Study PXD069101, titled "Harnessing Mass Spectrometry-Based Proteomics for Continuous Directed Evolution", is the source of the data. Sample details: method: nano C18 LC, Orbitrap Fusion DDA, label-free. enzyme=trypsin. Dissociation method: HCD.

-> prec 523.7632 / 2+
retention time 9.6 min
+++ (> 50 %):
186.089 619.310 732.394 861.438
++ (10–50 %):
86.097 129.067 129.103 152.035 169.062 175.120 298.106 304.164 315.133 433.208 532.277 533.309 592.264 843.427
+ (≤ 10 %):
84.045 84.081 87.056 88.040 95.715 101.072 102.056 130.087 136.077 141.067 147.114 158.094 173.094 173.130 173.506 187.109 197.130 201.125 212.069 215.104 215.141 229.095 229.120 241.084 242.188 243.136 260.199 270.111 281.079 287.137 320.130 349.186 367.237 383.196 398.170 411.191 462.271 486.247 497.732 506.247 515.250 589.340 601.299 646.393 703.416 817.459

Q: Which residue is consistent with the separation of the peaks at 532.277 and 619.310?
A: The residue mass of serine (S) is 87.032, which matches the gap of 87.033.

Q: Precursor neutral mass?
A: Take the m/z, subtract 1.00728, multiply what remains by 2, and you get 1045.512 Da.

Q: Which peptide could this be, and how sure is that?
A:
#1 GQELSVEER, probability 99%

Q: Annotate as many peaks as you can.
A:
y5	619.310
y7	861.438
b2	186.089
y6	732.394
b2-NH3	169.062
imm. L/I	86.097
b3	315.133
y4	532.277
y3	433.208
y2	304.164
b3-NH3	298.106
y1	175.120
y7-H2O	843.427
SV internal	187.109
EL-CO internal	215.141
imm. E-H2O	84.045
y8-H2O 2+	486.247
LS internal	201.125
a2	158.094
b4-NH3	411.191
imm. E	102.056
EL internal	243.136
a3	287.137
VE internal	229.120
LS-CO internal	173.130
b5	515.250
imm. Q	101.072
y5-H2O	601.299